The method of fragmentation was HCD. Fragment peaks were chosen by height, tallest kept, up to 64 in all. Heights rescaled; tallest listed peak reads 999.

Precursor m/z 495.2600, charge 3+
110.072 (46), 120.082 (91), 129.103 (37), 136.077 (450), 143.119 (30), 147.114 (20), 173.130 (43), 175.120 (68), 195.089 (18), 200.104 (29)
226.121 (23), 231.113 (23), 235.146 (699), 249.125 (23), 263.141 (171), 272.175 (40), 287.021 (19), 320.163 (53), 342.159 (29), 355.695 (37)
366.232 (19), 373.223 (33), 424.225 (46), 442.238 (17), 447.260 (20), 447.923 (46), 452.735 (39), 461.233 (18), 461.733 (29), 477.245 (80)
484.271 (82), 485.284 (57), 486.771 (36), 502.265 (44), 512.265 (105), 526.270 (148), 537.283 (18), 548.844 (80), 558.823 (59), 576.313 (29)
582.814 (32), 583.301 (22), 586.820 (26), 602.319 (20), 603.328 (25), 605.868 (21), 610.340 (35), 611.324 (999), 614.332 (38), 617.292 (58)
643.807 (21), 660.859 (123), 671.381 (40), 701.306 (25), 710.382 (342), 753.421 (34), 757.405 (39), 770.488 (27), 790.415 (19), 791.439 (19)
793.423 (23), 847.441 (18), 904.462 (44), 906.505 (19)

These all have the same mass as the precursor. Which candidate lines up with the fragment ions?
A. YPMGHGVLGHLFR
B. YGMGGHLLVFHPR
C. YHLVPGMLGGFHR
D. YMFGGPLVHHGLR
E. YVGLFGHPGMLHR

E
Match counts for b and y ions: 2 for A, 3 for B, 3 for C, 2 for D and 13 for E.

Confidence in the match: 0.90
Assignments: 110.072 is immonium H; 120.082 is immonium F; 136.077 is immonium Y; 175.120 is y1; 195.089 is internal GH; 235.146 is a2; 263.141 is b2; 320.163 is b3; 342.159 is internal FGH; 355.695 is y6++; 424.225 is y7++; 452.735 is y8++; 526.270 is y9++; 582.814 is y10++; 611.324 is y11++; 660.859 is y12++; 710.382 is y6; 847.441 is y7; 904.462 is y8